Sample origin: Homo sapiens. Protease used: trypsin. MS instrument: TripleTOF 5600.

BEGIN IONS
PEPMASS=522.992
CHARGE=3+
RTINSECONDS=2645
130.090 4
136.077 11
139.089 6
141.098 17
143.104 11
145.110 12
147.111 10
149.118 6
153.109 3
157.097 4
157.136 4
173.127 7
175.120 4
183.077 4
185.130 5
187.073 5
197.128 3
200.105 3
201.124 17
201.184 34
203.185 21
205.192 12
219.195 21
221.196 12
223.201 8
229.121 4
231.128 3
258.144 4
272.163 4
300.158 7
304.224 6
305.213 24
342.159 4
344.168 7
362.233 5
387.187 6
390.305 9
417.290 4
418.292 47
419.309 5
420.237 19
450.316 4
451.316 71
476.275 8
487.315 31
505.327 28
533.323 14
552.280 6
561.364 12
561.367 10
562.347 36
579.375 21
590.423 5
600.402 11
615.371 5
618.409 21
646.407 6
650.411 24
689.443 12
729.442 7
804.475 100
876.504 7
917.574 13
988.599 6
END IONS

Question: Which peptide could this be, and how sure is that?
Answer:
1. [iTRAQ8plex]-ISLADIAQK[iTRAQ8plex] | confident, 99%

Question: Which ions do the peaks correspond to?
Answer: 173.127 internal SL-CO, 185.130 internal LA, 201.124 internal SL, 305.213 tag ion, 387.187 internal SLAD, 390.305 a1, 418.292 b1, 451.316 y1, 487.315 b2-H2O, 505.327 b2, 561.364 y2-H2O, 562.347 y2-NH3, 579.375 y2, 590.423 a3, 600.402 b3-H2O, 618.409 b3, 650.411 y3, 689.443 b4, 804.475 b5, 988.599 b7

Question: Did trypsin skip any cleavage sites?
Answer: None.

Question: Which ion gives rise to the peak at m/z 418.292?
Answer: The ion observed at m/z 418.292 is b1. It represents the first residue (I), charge 1+.

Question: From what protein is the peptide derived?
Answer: 26S proteasome non-ATPase regulatory subunit 3 (PSMD3, O43242), residues 417 to 425.

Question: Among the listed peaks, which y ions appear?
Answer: y1, y2 and y3.